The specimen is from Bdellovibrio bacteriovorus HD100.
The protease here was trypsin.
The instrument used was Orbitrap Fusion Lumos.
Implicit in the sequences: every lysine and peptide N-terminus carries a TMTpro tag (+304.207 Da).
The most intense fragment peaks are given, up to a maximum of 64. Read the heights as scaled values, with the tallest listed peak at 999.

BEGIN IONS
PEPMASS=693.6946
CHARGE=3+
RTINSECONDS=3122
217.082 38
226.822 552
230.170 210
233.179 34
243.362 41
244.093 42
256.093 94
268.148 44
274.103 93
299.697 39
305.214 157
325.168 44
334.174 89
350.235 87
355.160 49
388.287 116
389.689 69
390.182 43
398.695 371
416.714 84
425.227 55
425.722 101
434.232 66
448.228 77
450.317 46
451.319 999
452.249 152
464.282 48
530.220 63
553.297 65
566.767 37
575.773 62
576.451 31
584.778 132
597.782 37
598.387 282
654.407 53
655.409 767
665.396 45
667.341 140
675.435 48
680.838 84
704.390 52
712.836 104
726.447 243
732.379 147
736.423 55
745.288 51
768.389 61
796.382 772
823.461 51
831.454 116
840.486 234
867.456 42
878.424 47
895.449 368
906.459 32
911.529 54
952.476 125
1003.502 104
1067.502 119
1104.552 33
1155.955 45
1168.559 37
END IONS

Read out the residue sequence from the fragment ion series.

The neutral mass is 2078.062 Da for the 3+ precursor at m/z 693.6946.

y series, C-terminal residue first, counted from water plus a proton (19.018):
y1 451.319: +432.301 = K(+304.21)
y2 598.387: +147.068 = F
y3 655.409: +57.022 = G
y4 726.447: +71.038 = A
y5 840.486: +114.039 = N
y6 911.529: +71.043 = A
Last y -> MH+ (whole peptide): 1167.54 = a gap (residues unknown)

b-ion series, N-terminus onward, starting at 1.007 (a proton):
b1 452.249: +451.242 = M(+15.99) with the terminal +304.21
b2 553.297: +101.048 = T
b3 667.341: +114.044 = N
b4 796.382: +129.041 = E
b5 895.449: +99.067 = V
b6 952.476: +57.027 = G
b7 1067.502: +115.026 = D

b 1067.502 plus y 911.529 differs from the neutral mass plus two protons by 101.05 = T

The spectrum matches M[+15.9949]TNEVGDTANAGFK, whose calculated mass is 2078.060 Da.

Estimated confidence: 99%
Annotation: int(DT) = 217.08, int(NE) = 244.09, int(GDT-H2O) = 256.09, int(GDT) = 274.10, y2(2+) = 299.70, tag ion = 305.21, y1 = 451.32, b1 = 452.25, b2 = 553.30, y2 = 598.39, y3 = 655.41, b3 = 667.34, y4 = 726.45, b4-CH4SO = 732.38, a4 = 768.39, b4 = 796.38, y5-NH3 = 823.46, b5-CH4SO = 831.45, y5 = 840.49, a5 = 867.46, b5-NH3 = 878.42, b5 = 895.45, y6 = 911.53, b6 = 952.48, b7-CH4SO = 1003.50, b7 = 1067.50, b8-CH4SO = 1104.55